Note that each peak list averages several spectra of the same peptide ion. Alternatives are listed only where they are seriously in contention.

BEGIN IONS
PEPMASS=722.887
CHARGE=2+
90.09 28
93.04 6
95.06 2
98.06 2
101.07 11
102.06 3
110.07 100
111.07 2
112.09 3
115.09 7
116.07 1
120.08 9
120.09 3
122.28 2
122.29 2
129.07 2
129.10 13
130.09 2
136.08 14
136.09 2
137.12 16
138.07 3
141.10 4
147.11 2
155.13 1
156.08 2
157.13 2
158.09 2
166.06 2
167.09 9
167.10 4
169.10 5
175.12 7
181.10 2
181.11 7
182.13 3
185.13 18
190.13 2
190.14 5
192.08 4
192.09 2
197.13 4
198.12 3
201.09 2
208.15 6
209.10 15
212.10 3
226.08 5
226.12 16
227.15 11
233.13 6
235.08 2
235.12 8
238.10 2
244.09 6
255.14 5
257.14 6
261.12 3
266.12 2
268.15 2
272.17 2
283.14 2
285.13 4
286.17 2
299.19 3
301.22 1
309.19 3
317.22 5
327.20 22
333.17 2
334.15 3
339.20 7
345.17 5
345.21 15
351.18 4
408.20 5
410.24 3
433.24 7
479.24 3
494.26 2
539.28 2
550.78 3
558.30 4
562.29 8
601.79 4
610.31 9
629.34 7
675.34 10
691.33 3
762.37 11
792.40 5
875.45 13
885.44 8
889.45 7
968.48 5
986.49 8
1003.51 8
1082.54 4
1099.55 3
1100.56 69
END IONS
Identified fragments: immonium H at 110.07, y(9) at 1100.56, b(3)-H2O at 327.20, y(1) at 185.13, PQ internal at 226.12, AH internal at 209.10, b(3) at 345.21, y(7) at 875.45, immonium Q at 101.07, y(6) at 762.37, y(10)-H2O++ at 610.31, immonium F at 120.08, y(8) at 1003.51, y(4) at 562.29, HP internal at 235.12, AH-CO internal at 181.11, y(3) at 433.24, PQL internal at 339.20, b(2) at 208.15, a(3) at 317.22, b(2)-H2O at 190.14, y(9)-H2O at 1082.54, y(9)++ at 550.78, immonium E at 102.06, PQ-CO internal at 198.12, y(5) at 691.33, PQLA internal at 410.24, y(2) at 286.17, AE internal at 201.09, PQLAE internal at 539.28
What it could be:
#1 K[Label:13C(6)15N(2)]AHPQLAEEFTR[Label:13C(6)15N(4)] 0.99
Elemental formula: C51[13C]12H99N13[15N]6O19
Calculated mass: 1443.7589 Da
Share of listed intensity explained: 55%
Protein: Transketolase 2 (tktB, P33570)

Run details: Sample species: Escherichia coli. Peptide fragmentation: HCD.